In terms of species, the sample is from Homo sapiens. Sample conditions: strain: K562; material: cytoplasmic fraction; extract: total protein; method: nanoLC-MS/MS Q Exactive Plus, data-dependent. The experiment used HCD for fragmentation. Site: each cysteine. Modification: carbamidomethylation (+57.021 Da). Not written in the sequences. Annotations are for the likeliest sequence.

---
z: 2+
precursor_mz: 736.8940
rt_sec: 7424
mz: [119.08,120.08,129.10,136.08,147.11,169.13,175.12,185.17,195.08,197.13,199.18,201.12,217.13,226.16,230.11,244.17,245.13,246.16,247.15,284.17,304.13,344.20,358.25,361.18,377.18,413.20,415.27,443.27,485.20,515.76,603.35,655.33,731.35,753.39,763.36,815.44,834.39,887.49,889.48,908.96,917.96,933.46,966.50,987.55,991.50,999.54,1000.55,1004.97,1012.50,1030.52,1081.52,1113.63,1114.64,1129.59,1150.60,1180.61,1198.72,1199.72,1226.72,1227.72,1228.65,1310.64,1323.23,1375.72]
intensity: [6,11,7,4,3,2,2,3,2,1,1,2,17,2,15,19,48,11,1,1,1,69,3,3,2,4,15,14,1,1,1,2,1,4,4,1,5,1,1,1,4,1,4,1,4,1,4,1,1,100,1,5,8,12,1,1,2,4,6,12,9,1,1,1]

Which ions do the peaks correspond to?
1030.52 = y10, 344.20 = b3, 245.13 = b2, 217.13 = a2, 415.27 = a4, 443.27 = b4, 1129.59 = y11, 120.08 = imm(F), 246.16 = y2, 1228.65 = y12, 834.39 = y8, 763.36 = y7, 361.18 = y3, 169.13 = internal-VP-CO, 175.12 = y1, 201.12 = internal-SL, 197.13 = internal-VP, 515.76 = y10²⁺, 933.46 = y9, 247.15 = internal-FV, 1375.72 = y13, 1012.50 = y10-H2O

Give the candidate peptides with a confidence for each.
PFVVPVASLSDDAR (high)